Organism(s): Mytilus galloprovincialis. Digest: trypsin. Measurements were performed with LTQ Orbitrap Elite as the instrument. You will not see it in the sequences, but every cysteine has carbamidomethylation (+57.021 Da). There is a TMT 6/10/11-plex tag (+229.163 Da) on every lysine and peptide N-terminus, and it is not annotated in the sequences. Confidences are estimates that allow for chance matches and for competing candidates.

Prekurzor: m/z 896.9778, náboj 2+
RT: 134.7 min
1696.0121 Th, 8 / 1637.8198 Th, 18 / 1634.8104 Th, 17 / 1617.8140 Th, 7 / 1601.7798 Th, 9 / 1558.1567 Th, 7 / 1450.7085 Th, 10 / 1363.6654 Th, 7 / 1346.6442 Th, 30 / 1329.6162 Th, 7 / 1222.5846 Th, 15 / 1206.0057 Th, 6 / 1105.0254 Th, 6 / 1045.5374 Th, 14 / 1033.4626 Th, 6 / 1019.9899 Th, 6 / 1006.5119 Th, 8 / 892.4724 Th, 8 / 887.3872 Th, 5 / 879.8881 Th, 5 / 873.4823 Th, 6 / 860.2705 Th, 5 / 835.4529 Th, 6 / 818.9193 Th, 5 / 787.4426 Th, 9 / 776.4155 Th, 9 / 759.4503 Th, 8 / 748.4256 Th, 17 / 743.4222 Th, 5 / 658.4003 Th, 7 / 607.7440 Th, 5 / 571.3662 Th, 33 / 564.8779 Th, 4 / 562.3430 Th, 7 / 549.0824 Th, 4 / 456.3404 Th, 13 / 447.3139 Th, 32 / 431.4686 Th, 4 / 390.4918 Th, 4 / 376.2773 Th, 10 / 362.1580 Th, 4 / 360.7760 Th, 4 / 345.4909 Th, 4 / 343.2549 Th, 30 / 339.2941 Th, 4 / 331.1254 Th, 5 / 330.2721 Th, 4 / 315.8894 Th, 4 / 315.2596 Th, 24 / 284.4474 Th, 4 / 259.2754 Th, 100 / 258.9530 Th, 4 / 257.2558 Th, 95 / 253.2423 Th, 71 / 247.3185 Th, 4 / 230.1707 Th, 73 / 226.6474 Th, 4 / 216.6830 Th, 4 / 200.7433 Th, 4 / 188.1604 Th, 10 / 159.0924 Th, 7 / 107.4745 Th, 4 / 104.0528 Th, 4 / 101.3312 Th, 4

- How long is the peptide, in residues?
  The peptide is 12 residues long.

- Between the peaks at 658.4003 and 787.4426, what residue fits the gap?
  Observed difference: 129.0423. Matching residue: glutamate (E). Residue mass: 129.0426.

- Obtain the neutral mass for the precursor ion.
  1791.941 Da, from (m/z − 1.00728) × 2.

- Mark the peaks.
  376.2773 [y1 +K] | 447.3139 [y2 +A] | 562.3430 [y3 +D] | 748.4256 [y4 +W] | 835.4529 [y5 +S] | 892.4724 [y6 +G] | 1006.5119 [y7 +N] | 1222.5846 [y9 +SE] | 1450.7085 [y11 +LD] | 343.2549 [b1 +L] | 456.3404 [b2 +L] | 571.3662 [b3 +D] | 658.4003 [b4 +S] | 787.4426 [b5 +E] | 1045.5374 [b8 +NGS] | 1346.6442 [b10 +WD] | 1329.6162 [b10-NH3] | 315.2596 [a1] | 759.4503 [a5] | 331.1254 [int(SEN)] | 159.0924 [imm. W] | 230.1707 [tag ion]

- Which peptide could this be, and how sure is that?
  LLDSENGSWDAK (almost certain)